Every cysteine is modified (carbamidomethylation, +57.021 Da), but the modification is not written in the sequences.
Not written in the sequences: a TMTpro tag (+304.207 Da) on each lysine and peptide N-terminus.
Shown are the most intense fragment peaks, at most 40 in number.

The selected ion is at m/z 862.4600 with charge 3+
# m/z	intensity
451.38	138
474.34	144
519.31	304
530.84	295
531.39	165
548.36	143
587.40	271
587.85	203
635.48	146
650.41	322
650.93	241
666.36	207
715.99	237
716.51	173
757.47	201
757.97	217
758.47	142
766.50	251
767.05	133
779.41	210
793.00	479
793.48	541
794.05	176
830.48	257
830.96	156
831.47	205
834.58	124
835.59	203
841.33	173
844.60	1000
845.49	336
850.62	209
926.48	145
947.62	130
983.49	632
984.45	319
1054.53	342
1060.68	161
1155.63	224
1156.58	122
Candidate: TLPSMLILSGLTAGM[Oxidation]LM[Oxidation]TDAGR
Match probability: 0.90
PTMs: oxidation on M15 and oxidation on M17
Calculated mass: 2584.3599 Da
Error: -0.7 ppm
Matched intensity: 43%
Bond coverage: 10 of 21
Organism: Homo sapiens
Annotation:
519.31	y5+
666.36	y6+
715.99	b11++
757.47	b12-H2O++
766.50	b12++
779.41	y7+
793.00	b13-H2O++
830.48	b14++
834.58	b5+
926.48	y8+
947.62	b6+
983.49	y9+
984.45	y9+ 13C
1054.53	y10+
1060.68	b7+
1155.63	y11+
1156.58	y11+ 13C

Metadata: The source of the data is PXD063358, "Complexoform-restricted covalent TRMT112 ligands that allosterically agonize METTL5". The analysed material came from Homo sapiens. Experimental condition: strain: Ramos; material: cells; extract: streptavidin enrichment of probe-labelled proteins (protein-directed ABPP); method: TMT multiplex, MS3, Orbitrap; multiplexed conditions: DMSO or competitors FWG-1A, FWG-1B, FWG-2A, FWG-2B (50 µM, 3 h) followed by alkyne probes FWG-3A, FWG-3B, FWG-4A, FWG-4B (10 µM, 1 h); fraction: 02. Digestion: trypsin. The peptide ions were fragmented by CID. Fragment tolerance: 0.5 m/z.